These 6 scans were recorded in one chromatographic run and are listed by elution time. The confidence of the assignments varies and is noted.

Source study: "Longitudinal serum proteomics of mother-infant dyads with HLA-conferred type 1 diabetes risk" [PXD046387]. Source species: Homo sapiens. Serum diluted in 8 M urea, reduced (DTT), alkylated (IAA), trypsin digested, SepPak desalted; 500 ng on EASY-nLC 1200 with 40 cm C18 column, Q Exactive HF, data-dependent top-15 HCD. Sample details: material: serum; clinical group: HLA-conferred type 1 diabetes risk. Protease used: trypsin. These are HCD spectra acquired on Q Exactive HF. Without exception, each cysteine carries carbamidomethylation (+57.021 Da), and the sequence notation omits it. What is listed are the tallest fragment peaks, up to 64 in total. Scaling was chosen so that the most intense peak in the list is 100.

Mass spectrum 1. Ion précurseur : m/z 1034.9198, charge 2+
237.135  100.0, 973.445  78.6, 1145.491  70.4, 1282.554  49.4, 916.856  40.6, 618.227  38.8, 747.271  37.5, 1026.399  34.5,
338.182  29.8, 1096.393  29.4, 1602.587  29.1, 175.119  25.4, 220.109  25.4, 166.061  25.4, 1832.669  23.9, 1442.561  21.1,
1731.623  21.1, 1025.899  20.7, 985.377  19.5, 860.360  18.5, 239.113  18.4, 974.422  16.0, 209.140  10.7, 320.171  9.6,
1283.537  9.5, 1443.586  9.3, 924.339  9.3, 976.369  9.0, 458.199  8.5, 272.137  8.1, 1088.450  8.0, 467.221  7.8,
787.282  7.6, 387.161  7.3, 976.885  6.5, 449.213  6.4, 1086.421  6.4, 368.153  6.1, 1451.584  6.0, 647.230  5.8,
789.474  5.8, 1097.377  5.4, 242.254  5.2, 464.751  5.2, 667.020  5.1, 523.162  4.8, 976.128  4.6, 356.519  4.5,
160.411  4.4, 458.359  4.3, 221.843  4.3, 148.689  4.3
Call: VHTECCHGDLLECADD[-18.0106]R, more likely than not, 75% / VHTECCHGDLLECAD[-18.0106]DR, less likely, 10%
The peaks do not settle the modification site.
Taxon: Homo sapiens
Observed mass: 2067.825 Da
Ion assignments, taking the likeliest candidate:
y1+: 175.119
y2+: 272.137
y3+: 387.161
y4+: 458.199
y5+: 618.227
y6+: 747.271
y7+: 860.360
y8+: 973.445
y9+: 1088.450
y10+: 1145.491
y11+: 1282.554
y12+: 1442.561
y13+: 1602.587
y14+: 1731.623
y15+: 1832.669
y15++: 916.856
y16++: 985.377
b2+: 237.135
b3+: 338.182
b4+: 467.221
b6+: 787.282
b7+: 924.339
b9+: 1096.393
b12+: 1451.584
y16-H2O++: 976.369
y16-NH3++: 976.885
b3-H2O+: 320.171
b4-H2O+: 449.213
a2+: 209.140
prec-H2O++: 1025.899
prec-NH3++: 1026.399
internal HT: 239.113
internal HTE: 368.153

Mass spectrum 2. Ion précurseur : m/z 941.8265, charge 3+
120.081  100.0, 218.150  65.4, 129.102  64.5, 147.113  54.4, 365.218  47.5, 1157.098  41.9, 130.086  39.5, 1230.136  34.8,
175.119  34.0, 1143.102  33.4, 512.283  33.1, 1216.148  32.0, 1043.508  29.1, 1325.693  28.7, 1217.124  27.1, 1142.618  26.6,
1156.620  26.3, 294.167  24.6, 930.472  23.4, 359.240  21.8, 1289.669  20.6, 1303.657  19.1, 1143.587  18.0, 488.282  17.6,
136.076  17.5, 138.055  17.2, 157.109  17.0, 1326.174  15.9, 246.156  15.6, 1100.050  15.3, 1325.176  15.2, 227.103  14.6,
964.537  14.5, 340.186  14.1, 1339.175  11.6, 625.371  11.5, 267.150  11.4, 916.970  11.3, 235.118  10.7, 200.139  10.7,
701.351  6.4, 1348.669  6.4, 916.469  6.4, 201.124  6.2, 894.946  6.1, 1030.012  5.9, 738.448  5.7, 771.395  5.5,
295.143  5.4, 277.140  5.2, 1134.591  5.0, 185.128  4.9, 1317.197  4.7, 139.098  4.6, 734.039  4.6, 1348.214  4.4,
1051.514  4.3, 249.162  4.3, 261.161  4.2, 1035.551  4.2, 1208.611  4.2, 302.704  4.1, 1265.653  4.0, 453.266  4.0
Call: YLYEIARRHP[+15.9949]YFYAPELLFFAK, less likely, 20% / YLYEIARRH[+15.9949]PYFYAPELLFFAK, less likely, 15%
The peaks do not settle the modification site.
Observed mass: 2822.458 Da
Ion assignments, taking the likeliest candidate:
y1+: 147.113
y2+: 218.150
y3+: 365.218
y4+: 512.283
y5+: 625.371
y6+: 738.448
y8+: 964.537
b13++: 894.946
b14++: 930.472
b16++: 1043.508
b17++: 1100.050
b19++: 1230.136
b20++: 1303.657
b21++: 1339.175
y1-H2O+: 129.102
y1-NH3+: 130.086
y2-H2O+: 200.139
y2-NH3+: 201.124
y20-NH3++: 1265.653
a2+: 249.162
internal IA: 185.128
internal PE: 227.103
internal LF: 261.161
internal FF-CO: 267.150
internal RH: 294.167
internal FF: 295.143
internal PEL: 340.186
immonium F: 120.081
immonium Y: 136.076

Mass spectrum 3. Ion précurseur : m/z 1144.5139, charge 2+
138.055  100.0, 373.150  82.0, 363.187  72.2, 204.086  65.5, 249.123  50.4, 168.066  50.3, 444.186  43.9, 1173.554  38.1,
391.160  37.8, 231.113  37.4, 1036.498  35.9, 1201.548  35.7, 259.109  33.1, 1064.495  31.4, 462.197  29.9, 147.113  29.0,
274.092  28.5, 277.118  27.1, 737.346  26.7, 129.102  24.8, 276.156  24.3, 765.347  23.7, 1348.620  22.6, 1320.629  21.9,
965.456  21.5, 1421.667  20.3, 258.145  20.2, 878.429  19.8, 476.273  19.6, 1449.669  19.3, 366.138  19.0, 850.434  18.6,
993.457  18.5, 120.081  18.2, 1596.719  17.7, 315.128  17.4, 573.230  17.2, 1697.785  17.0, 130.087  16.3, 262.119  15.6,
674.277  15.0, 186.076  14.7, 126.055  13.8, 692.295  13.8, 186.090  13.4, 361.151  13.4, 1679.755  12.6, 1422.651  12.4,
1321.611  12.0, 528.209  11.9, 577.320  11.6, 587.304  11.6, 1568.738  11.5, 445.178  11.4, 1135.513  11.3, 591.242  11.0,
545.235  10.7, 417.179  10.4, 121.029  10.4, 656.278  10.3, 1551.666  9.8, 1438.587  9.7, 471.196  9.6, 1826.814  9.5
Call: EFNAETFT[+27.9949]FHADICTLSEK, more likely than not, 80%
Observed mass: 2287.013 Da
Ion assignments:
y1+: 147.113
y2+: 276.156
y3+: 363.187
y4+: 476.273
y5+: 577.320
y6+: 737.346
y7+: 850.434
y8+: 965.456
y9+: 1036.498
y10+: 1173.554
y11+: 1320.629
y12+: 1449.669
y13+: 1596.719
y14+: 1697.785
y15+: 1826.814
b2+: 277.118
b3+: 391.160
b4+: 462.197
b5+: 591.242
b6+: 692.295
b12+: 1438.587
b13+: 1551.666
y1-H2O+: 129.102
y1-NH3+: 130.087
y2-H2O+: 258.145
y14-H2O+: 1679.755
b2-H2O+: 259.109
b3-H2O+: 373.150
b4-H2O+: 444.186
b4-NH3+: 445.178
b5-H2O+: 573.230
b6-H2O+: 674.277
a2+: 249.123
prec-H2O++: 1135.513
internal FN: 262.119
internal NAE: 315.128
internal FHAD: 471.196
immonium F: 120.081

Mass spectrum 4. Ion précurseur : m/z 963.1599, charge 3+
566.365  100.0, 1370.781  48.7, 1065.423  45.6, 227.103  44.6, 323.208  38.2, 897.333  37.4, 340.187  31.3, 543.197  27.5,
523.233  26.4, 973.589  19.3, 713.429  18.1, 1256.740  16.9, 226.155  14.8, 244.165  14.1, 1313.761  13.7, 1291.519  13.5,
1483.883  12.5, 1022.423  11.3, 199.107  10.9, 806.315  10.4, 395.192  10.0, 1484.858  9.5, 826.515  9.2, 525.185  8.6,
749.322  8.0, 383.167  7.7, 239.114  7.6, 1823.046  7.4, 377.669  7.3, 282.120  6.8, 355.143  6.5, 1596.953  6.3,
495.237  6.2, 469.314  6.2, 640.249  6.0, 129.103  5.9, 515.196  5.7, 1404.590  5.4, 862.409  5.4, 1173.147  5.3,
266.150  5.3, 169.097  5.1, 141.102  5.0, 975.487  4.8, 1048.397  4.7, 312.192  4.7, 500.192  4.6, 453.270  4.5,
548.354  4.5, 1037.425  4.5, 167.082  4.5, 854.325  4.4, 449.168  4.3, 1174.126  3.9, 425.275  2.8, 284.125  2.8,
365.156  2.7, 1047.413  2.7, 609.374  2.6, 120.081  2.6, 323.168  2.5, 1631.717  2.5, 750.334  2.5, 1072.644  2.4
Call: [+43.0058]-THTCPPCPAPELLGGPSVFLFPPKPK, highly likely, 85%
Molecular formula: C133H203N33O35S2
Explained intensity: 86%
Bond coverage: 18 of 25
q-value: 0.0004
Observed mass: 2886.458 Da
Order taken from the database: T1-H2, P6-C7, P8-A9, P10-E11, P16-S17, P23-K24, P25-K26
Ion assignments:
y2+: 244.165
y4+: 469.314
y5+: 566.365
y6+: 713.429
y7+: 826.515
y8+: 973.589
y9+: 1072.644
y11+: 1256.740
y12+: 1313.761
y13+: 1370.781
y14+: 1483.883
y15+: 1596.953
y17+: 1823.046
y22++: 1173.147
b2+: 282.120
b3+: 383.167
b4+: 543.197
b5+: 640.249
b7+: 897.333
b7++: 449.168
b9+: 1065.423
b11+: 1291.519
b12+: 1404.590
b15+: 1631.717
y1-H2O+: 129.103
y2-H2O+: 226.155
b3-H2O+: 365.156
b4-H2O+: 525.185
b9-H2O+: 1047.413
b13-H2O++: 750.334
a9+: 1037.425
internal PA-CO: 141.102
internal PA: 169.097
internal PE-CO: 199.107
internal PE: 227.103
internal HT: 239.114
internal PAP: 266.150
internal PPK: 323.208
internal PEL: 340.187
internal CPP: 355.143
internal PAPE: 395.192
internal PELL: 453.270
internal PPCPA: 523.233
immonium F: 120.081

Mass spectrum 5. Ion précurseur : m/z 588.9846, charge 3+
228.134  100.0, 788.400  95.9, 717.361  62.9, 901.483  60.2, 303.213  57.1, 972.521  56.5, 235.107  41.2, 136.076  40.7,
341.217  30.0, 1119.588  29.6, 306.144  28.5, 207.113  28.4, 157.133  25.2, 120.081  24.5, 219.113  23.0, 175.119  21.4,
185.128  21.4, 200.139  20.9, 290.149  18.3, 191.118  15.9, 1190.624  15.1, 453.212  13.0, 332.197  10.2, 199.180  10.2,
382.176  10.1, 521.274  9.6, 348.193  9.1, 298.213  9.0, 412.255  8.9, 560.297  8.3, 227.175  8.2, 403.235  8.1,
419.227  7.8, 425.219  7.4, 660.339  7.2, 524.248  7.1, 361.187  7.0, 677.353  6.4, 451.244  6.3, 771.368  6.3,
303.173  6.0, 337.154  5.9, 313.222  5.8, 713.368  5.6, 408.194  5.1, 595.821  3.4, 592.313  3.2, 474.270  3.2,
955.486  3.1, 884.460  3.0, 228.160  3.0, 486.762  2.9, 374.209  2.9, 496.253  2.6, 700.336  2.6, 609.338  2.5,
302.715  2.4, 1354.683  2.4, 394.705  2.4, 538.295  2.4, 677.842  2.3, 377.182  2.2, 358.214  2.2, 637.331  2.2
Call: [+43.0058]-ALLAYAFALAGNQDKR, more likely than not, 80%
Observed mass: 1763.932 Da
Ion assignments:
y1+: 175.119
y2+: 303.213
y5+: 660.339
y6+: 717.361
y7+: 788.400
y7++: 394.705
y8+: 901.483
y8++: 451.244
y9+: 972.521
y9++: 486.762
y10+: 1119.588
y10++: 560.297
y11+: 1190.624
y11++: 595.821
y12++: 677.353
b2+: 228.134
b3+: 341.217
b4+: 412.255
y6-NH3+: 700.336
y7-NH3+: 771.368
y8-NH3+: 884.460
y9-NH3+: 955.486
a2+: 200.139
a3+: 313.222
internal LA-CO: 157.133
internal LA: 185.128
internal AF-CO: 191.118
internal LL-CO: 199.180
internal AY-CO: 207.113
internal AF: 219.113
internal LL: 227.175
internal AY: 235.107
internal AFA: 290.149
internal LLA: 298.213
internal AYA: 306.144
internal FAL: 332.197
internal LAY: 348.193
internal YAF: 382.176
internal AFAL: 403.235
internal LAYA: 419.227
internal AYAF: 453.212
immonium F: 120.081
immonium Y: 136.076

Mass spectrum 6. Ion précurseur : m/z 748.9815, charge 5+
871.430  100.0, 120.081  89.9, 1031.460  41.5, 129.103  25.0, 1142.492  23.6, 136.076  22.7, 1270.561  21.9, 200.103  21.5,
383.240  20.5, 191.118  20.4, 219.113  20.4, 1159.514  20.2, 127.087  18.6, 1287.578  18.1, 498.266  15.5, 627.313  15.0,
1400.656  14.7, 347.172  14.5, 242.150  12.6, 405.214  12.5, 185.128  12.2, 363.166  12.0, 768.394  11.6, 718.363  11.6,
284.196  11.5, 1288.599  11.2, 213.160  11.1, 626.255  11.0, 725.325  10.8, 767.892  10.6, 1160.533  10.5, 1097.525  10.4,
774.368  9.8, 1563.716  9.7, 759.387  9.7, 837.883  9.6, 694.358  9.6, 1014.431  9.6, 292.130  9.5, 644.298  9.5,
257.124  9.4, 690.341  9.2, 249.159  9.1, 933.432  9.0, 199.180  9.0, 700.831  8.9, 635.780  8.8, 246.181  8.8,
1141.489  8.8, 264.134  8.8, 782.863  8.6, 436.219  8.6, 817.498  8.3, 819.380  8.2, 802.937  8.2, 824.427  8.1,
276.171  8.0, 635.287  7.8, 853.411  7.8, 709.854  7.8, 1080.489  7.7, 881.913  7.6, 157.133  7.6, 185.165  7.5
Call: FKDLGEENFK[+43.0058]ALVLIAFAQYLQQCPFEDHVK, highly likely, 90%
Molecular formula: C173H258N42O49S
Explained intensity: 89%
Bond coverage: 20 of 30
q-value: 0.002
Taxon: Homo sapiens
Observed mass: 3739.871 Da
Order taken from the database: F1-K2, D3-E6, K10-L12, I15-F17, A18-Q19, V30-K31
Ion assignments:
y2+: 246.181
y3+: 383.240
y4+: 498.266
y5+: 627.313
y6+: 774.368
y7+: 871.430
y7++: 436.219
y8+: 1031.460
y9+: 1159.514
y10+: 1287.578
y10++: 644.298
y11+: 1400.656
y11++: 700.831
y12+: 1563.716
y14++: 881.913
b2+: 276.171
b6+: 690.341
b7+: 819.380
b8+: 933.432
b9+: 1080.489
b12++: 718.363
b13++: 767.892
b14++: 824.427
y1-H2O+: 129.103
y7-H2O+: 853.411
y8-NH3+: 1014.431
y9-H2O+: 1141.489
y9-NH3+: 1142.492
y10-NH3+: 1270.561
y10-H2O++: 635.287
y10-NH3++: 635.780
y13-NH3++: 837.883
b12-NH3++: 709.854
b13-NH3++: 759.387
internal AL-CO: 157.133
internal AL: 185.128
internal LV-CO: 185.165
internal AF-CO: 191.118
internal AQ: 200.103
internal LV: 213.160
internal AF: 219.113
internal LQ: 242.150
internal QQ: 257.124
internal QY-CO: 264.134
internal ALV: 284.196
internal QY: 292.130
internal FAQ: 347.172
internal AQY: 363.166
internal QYL: 405.214
internal PFEDH: 626.255
internal PFEDHV: 725.325
immonium F: 120.081
immonium Y: 136.076
b13++ isotope: 768.394